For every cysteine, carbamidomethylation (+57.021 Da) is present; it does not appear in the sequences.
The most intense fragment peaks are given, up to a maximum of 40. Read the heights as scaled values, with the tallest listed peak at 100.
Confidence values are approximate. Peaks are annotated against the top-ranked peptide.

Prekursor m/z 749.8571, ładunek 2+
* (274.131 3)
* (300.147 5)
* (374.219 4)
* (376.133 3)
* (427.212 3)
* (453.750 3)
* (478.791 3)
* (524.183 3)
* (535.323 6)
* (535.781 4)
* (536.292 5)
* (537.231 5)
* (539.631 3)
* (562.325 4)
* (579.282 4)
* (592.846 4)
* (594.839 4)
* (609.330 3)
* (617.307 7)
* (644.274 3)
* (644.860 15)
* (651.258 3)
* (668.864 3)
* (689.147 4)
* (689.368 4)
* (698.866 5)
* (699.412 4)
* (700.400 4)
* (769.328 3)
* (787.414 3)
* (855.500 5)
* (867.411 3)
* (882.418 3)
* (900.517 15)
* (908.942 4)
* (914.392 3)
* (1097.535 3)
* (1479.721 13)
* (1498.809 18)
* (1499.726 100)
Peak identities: y7 = 769.328 | y8 +I = 882.418 | b5 = 617.307 | b7 +IG = 787.414 | a3 = 374.219
Top candidate: KICSQIGLCTFDG (confidence 70%)
Observed mass: 1497.700 Da

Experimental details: Sample: Arabidopsis thaliana. Sample conditions: material: seedlings; time: 10 days; extract: anti-GFP immunoprecipitation. Proteolytic enzyme: trypsin. Which instrument and fragmentation? timsTOF Pro and CID.